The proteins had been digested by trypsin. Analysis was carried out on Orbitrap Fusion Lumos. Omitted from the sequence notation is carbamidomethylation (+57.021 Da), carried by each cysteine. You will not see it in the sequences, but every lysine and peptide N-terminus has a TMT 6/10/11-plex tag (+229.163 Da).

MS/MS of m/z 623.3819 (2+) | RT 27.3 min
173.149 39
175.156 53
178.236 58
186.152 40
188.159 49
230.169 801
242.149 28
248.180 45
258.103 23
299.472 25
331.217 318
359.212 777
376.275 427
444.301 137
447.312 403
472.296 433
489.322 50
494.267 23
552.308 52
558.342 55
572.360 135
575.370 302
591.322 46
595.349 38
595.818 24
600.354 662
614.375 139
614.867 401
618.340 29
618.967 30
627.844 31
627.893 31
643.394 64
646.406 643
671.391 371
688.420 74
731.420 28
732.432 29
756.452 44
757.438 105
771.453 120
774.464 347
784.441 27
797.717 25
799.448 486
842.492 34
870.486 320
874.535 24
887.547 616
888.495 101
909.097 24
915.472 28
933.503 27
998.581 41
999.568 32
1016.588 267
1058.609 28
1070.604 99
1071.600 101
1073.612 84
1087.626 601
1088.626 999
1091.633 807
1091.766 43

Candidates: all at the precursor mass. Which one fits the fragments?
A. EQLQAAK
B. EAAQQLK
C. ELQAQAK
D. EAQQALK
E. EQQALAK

C - ELQAQAK.

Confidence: 0.99
Interpreted peaks: 230.169 intact tag, 359.212 b1, 600.354 b3, 646.406 y4, 887.547 y6, 799.448 b5, 472.296 b2, 376.275 y1, 447.312 y2, 614.867 parent-NH3++, 671.391 b4, 774.464 y5, 870.486 b6, 331.217 a1, 575.370 y3, 614.375 parent-H2O++, 444.301 a2, 572.360 a3, 771.453 a5, 757.438 y5-NH3, 643.394 a4, 558.342 y3-NH3, 842.492 a6, 242.149 internal-LQ